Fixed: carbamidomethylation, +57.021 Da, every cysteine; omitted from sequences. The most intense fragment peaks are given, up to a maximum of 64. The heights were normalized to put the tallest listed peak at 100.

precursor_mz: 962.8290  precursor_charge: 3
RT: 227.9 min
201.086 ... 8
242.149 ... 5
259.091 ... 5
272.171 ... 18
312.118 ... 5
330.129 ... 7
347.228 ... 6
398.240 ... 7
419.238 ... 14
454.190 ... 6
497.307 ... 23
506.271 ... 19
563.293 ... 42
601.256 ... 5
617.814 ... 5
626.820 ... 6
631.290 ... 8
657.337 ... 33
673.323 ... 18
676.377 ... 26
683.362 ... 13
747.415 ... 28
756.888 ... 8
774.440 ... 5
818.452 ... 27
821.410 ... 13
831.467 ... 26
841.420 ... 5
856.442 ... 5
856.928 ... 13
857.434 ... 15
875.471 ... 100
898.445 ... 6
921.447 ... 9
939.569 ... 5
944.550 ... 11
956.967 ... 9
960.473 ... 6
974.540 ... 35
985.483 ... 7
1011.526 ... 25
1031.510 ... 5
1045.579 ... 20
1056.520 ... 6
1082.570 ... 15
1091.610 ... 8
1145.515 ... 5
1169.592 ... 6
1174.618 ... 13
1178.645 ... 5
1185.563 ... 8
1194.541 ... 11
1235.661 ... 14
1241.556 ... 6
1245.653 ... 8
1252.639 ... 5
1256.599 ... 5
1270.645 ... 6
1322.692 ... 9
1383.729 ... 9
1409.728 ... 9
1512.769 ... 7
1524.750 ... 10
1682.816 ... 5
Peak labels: y2 = 272.171, y3 = 419.238, y4 = 506.271, y5 = 563.293, y6 = 676.377, y7 = 747.415, y8 = 818.452, y9 = 875.471, y10 = 974.540, y11 = 1045.579, y12 = 1174.618, y13 = 1245.653, b4 = 398.240, b5 = 497.307, b6 = 657.337, b8 = 841.420, b9 = 898.445, b10 = 1011.526, b11 = 1082.570, b12 = 1169.592, b13 = 1270.645, b14 = 1383.729, b15 = 1512.769, b13-H2O = 1252.639, internal-EA = 201.086, internal-GIA = 242.149, internal-EE = 259.091, internal-EEA-H2O = 312.118, internal-EEA = 330.129
Peptide candidates:
- IGVQVCPSGIASTLEEAEAVGAAIGSFPR (secure, 99%)
Elemental formula: C125H204N34O42S
Precursor error: +2.0 ppm
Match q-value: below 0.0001

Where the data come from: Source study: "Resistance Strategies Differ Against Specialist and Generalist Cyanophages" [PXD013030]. Experimental condition: organism: Synechococcus; treatment: uninfected. Protein digestion was performed with trypsin. Mass spectrometer: Q Exactive. Fragmentation method: HCD.